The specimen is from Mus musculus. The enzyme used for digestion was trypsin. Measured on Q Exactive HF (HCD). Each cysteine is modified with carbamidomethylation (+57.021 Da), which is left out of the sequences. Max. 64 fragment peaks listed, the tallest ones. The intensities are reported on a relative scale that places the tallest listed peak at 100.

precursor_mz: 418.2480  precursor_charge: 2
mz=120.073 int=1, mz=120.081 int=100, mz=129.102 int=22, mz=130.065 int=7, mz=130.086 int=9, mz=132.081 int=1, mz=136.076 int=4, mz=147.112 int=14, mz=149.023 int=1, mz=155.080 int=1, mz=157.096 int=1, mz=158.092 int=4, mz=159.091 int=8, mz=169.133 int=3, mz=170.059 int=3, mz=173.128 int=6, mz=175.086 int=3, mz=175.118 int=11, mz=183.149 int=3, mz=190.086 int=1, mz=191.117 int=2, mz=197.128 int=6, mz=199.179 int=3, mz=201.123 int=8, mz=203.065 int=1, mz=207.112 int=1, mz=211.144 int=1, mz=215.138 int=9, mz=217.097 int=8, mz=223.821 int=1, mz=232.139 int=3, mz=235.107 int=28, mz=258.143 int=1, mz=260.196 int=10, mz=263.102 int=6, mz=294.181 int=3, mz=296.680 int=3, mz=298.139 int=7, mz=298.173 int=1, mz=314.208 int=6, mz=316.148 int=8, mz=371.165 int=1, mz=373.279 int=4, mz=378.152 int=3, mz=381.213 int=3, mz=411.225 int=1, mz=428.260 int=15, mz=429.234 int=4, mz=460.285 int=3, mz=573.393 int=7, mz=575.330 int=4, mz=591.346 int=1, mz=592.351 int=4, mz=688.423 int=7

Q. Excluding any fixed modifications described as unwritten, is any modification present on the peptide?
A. Negative.

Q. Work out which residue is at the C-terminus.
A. That is lysine (K).

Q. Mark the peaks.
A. 147.112 = y1+ | 260.196 = y2+ | 373.279 = y3+ | 573.393 = y5+ | 688.423 = y6+ | 263.102 = b2+ | 129.102 = y1-H2O+ | 130.086 = y1-NH3+ | 235.107 = a2+ | 173.128 = internal SL-CO | 201.123 = internal SL | 203.065 = internal DS | 298.139 = internal DSL-H2O | 314.208 = internal SLL | 316.148 = internal DSL | 429.234 = internal DSLL | 120.081 = immonium F

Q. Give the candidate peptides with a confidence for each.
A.
* FDSLLLK, probability 98%